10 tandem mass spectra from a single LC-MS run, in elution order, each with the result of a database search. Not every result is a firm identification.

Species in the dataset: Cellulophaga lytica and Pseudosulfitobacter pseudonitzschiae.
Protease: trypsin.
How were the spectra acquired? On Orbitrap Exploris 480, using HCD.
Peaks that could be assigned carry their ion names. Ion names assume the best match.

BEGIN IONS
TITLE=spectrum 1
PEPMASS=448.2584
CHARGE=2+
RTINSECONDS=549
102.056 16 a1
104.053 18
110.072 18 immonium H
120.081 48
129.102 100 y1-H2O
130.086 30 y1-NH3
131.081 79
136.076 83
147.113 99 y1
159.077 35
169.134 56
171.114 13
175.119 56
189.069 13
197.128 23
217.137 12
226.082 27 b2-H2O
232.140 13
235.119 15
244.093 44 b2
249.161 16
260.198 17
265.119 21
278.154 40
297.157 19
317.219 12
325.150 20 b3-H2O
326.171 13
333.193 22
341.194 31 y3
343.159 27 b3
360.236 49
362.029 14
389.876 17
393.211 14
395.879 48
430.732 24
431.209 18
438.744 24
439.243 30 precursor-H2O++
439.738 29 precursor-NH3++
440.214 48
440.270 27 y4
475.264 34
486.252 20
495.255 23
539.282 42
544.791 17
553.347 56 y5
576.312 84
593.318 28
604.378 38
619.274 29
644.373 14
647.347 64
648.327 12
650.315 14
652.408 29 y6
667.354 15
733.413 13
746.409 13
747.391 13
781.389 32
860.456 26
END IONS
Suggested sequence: ENVIVGHK
ID confidence: 0.70
Observed mass: 894.502 Da
Another precursor seems to contribute: SAPVENVATDGKR/3 at m/z 448.57, with b2 at 159.077, y1 at 175.119, y3 at 360.236, y4 at 475.264, y5 at 576.312, y6 at 647.347, y8 at 860.456

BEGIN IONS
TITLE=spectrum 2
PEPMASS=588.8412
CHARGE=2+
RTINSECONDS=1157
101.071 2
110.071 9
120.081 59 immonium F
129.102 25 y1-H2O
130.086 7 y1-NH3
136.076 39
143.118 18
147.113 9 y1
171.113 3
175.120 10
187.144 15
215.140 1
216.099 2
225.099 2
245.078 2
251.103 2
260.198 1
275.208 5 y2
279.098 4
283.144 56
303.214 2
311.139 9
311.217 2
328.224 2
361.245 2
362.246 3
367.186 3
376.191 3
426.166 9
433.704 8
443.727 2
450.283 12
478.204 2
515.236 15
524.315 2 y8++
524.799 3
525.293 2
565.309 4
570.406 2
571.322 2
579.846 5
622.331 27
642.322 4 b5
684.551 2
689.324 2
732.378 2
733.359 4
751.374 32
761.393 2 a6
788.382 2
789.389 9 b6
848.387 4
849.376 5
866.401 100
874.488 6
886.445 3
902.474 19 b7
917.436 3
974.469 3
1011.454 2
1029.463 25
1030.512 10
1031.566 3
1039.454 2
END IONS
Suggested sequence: ERLENFLKK
ID confidence: 0.65
Observed mass: 1175.668 Da
Another precursor seems to contribute: FYDEGDFKR/2 at m/z 588.77, with y1 at 175.120, y2 at 303.214, b2 at 311.139, b3 at 426.166, y3 at 450.283, y4 at 565.309, y5 at 622.331, y6 at 751.374, y7 at 866.401, y8 at 1029.463

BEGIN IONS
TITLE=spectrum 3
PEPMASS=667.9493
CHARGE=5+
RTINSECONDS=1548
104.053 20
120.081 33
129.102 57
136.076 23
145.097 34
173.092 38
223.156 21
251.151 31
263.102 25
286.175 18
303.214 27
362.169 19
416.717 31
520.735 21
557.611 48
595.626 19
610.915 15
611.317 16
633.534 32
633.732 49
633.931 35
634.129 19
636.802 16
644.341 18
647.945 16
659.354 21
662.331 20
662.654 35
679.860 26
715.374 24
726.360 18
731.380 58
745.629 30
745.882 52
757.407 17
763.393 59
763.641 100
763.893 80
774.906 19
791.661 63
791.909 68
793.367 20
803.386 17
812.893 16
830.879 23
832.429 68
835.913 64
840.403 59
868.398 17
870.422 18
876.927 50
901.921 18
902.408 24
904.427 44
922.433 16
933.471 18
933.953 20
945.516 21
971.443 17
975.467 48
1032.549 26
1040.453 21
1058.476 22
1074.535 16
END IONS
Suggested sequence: unidentified
Observed mass: 3334.710 Da

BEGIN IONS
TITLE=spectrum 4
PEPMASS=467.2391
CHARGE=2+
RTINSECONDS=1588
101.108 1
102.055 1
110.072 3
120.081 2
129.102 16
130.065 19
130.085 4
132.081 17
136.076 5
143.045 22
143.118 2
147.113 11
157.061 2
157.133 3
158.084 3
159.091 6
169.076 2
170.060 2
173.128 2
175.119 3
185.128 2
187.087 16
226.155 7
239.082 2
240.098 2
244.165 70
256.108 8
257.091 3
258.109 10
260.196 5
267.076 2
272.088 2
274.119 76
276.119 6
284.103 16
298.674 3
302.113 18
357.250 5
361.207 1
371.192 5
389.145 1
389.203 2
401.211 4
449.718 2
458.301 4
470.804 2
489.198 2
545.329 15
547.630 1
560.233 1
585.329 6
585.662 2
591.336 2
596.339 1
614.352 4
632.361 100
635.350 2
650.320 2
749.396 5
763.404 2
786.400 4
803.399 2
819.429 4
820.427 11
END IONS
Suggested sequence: not identified
Observed mass: 932.464 Da

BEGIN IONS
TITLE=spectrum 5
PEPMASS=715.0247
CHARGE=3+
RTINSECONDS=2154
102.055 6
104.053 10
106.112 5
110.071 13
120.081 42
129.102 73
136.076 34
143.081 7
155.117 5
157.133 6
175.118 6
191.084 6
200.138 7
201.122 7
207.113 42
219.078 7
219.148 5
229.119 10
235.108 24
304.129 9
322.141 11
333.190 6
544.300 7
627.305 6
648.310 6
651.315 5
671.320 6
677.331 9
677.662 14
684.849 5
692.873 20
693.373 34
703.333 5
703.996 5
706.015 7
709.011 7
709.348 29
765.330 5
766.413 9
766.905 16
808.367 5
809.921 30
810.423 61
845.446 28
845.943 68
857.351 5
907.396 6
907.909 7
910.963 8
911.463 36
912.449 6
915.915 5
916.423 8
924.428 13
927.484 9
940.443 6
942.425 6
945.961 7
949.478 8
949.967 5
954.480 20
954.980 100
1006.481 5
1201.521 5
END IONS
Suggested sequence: none found
Observed mass: 2142.052 Da

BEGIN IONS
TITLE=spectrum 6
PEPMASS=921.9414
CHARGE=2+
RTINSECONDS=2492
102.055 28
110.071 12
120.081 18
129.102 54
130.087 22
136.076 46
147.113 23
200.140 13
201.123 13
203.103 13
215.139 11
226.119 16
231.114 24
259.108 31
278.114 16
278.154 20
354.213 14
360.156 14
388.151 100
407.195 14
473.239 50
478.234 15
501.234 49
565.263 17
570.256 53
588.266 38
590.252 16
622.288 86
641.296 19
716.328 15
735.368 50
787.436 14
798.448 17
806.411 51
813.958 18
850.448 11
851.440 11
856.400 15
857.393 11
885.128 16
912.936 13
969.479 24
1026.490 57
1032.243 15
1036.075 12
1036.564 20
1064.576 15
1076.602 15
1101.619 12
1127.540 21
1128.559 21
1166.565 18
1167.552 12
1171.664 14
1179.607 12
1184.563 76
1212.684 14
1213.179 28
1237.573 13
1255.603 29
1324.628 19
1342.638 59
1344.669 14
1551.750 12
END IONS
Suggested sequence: not identified
Observed mass: 1841.868 Da

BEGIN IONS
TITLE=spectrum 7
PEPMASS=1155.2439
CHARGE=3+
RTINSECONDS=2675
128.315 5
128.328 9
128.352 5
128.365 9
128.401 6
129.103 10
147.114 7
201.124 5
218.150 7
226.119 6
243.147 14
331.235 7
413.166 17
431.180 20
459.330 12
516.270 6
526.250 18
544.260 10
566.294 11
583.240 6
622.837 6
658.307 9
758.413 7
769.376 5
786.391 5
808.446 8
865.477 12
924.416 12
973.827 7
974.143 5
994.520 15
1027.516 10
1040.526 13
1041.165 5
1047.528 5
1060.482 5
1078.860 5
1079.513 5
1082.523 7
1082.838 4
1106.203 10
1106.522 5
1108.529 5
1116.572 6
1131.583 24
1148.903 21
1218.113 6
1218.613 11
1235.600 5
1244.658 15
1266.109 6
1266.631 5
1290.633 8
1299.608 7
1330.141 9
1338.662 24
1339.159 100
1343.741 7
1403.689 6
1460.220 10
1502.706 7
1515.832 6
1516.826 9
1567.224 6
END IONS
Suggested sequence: unidentified
Observed mass: 3462.710 Da
Several fragments fit a peptide of similar m/z: DLDSINKPGSPEDMSNFVTAVIHEGSFDKLAK/3 at m/z 1154.57, with y1 at 147.114, y2 at 218.150, y3 at 331.235, b4 at 431.180, y4 at 459.330, b5 at 544.260, b6 at 658.307, y8 at 865.477, y9 at 994.520, y10 at 1131.583, y11 at 1244.658

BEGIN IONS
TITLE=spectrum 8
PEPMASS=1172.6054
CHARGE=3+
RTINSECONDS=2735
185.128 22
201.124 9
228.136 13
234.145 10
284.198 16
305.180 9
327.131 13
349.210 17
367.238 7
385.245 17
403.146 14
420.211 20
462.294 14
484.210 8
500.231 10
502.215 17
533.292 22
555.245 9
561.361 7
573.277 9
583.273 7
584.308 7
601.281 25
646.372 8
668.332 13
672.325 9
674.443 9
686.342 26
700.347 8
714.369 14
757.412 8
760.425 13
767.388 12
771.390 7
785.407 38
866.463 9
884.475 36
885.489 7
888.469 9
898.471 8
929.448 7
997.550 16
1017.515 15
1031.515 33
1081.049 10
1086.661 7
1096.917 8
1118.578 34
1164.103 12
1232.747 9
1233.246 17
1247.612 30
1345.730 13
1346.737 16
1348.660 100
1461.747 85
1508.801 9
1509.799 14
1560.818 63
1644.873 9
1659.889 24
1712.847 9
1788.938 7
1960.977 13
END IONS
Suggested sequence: unknown
Observed mass: 3514.794 Da

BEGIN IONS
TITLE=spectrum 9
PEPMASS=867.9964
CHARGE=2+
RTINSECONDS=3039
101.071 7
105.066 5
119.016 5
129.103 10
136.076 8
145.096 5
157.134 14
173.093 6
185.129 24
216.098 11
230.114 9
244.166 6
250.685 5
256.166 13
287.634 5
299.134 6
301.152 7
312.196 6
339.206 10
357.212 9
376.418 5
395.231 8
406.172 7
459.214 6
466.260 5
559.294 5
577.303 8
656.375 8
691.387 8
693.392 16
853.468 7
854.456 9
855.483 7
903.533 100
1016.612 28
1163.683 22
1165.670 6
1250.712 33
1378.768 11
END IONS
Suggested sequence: no peptide assigned
Observed mass: 1733.978 Da

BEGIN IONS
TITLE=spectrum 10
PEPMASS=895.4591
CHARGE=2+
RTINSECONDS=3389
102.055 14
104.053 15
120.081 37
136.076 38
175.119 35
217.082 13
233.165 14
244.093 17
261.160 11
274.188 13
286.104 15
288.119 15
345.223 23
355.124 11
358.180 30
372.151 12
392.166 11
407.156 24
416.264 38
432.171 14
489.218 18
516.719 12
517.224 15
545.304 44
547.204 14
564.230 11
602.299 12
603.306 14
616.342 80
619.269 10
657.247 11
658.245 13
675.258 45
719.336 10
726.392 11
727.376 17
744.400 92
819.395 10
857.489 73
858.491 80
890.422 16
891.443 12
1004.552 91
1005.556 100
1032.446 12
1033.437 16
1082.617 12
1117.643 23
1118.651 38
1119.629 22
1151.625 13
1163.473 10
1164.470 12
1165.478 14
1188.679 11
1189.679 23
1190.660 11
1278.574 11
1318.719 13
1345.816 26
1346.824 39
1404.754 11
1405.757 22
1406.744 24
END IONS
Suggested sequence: no peptide assigned
Observed mass: 1788.904 Da